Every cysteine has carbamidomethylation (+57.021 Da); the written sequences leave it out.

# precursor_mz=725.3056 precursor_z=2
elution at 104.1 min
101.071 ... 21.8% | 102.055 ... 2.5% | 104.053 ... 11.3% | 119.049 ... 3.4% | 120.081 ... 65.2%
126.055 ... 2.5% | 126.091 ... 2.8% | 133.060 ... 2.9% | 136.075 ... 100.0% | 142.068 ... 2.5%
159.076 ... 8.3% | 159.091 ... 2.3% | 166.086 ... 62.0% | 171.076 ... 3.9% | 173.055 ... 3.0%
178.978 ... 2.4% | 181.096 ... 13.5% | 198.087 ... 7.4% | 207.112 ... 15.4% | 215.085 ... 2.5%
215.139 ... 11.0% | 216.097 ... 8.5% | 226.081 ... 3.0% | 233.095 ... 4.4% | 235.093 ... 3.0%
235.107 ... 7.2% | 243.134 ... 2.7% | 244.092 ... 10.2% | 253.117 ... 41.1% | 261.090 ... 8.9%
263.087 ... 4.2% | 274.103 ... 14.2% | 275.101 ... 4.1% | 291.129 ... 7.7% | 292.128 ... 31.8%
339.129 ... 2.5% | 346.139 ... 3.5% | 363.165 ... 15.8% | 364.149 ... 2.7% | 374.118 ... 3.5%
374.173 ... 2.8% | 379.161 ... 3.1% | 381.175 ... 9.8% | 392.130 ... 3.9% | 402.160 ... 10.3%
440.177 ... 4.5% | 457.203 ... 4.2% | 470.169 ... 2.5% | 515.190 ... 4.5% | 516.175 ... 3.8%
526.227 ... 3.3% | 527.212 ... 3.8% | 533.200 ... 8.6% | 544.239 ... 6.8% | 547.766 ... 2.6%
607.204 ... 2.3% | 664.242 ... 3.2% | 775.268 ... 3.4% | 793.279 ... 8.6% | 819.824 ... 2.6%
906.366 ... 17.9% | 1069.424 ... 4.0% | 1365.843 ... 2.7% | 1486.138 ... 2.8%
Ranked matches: {"TGDQMMEIYQSF": "99%"}
Chemical formula: C62H92N14O22S2
Intensity explained: 85%
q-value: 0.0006
Observed mass: 1448.597 Da
Cleavage: one end was not made by the enzyme
Order taken from the database: T1-G2
Assignments:
101.071 → Q immonium
102.055 → E immonium
104.053 → M immonium
120.081 → F immonium
136.075 → Y immonium
159.076 → b2
166.086 → y1
173.055 → internal GD
198.087 → internal QS-H2O
215.139 → internal EI-CO
216.097 → internal QS
233.095 → internal ME-CO
235.093 → internal MM-CO
235.107 → y2-H2O
243.134 → internal EI
244.092 → internal DQ
253.117 → y2
261.090 → internal ME
263.087 → internal MM
274.103 → b3
292.128 → internal YQ
363.165 → y3-H2O
364.149 → y3-NH3
374.118 → internal MME-H2O
374.173 → internal MEI
379.161 → internal YQS
381.175 → y3
392.130 → internal MME
402.160 → b4
515.190 → b5-H2O
516.175 → b5-NH3
526.227 → y4-H2O
527.212 → y4-NH3
533.200 → b5
544.239 → y4
664.242 → b6
775.268 → b7-H2O
793.279 → b7
906.366 → b8
1069.424 → b9

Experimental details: In terms of species, the sample is from Brugia malayi. Experimental condition: material: whole worms; time: adult female; treatment: PNGase F deglycosylation in 18O water; extract: total tryptic peptides (no enrichment). Proteolytic enzyme: trypsin. MS/MS on Q Exactive, fragmentation by HCD.